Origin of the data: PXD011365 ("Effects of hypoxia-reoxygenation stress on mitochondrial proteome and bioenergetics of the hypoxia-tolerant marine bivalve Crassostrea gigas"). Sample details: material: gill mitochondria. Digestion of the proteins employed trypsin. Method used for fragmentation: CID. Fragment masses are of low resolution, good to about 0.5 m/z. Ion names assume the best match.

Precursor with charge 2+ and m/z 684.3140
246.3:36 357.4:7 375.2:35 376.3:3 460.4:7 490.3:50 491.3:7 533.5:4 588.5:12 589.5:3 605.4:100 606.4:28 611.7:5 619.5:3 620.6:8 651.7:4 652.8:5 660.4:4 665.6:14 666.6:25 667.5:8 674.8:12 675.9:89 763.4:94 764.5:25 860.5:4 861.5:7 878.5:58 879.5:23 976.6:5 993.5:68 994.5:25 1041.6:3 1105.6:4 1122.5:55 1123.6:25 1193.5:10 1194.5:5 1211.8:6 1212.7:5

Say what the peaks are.
246.3 y2
357.4 y3-H2O
375.2 y3
376.3 y3 M+1
490.3 y4 or b4
588.5 b5-NH3 or b11-H2O 2+
605.4 y5 or b5
674.8 precursor-H2O 2+
763.4 y7
764.5 y7 M+1
878.5 y8 or b8
976.6 b9-NH3
993.5 b9
994.5 b9 M+1
1041.6 y9
1105.6 b10-NH3
1122.5 b10
1123.6 b10 M+1
1193.5 b11

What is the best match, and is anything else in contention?
RAVYDASDDEAR (confidence 0.99)

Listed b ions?
b9, b10 and b11.

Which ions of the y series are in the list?
y2, y3, y7 and y9.

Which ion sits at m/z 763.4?
You are looking at y7 at m/z 763.4, which corresponds to the last 7 residues (ASDDEAR), charge 1+.

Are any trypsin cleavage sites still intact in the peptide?
1: after R1.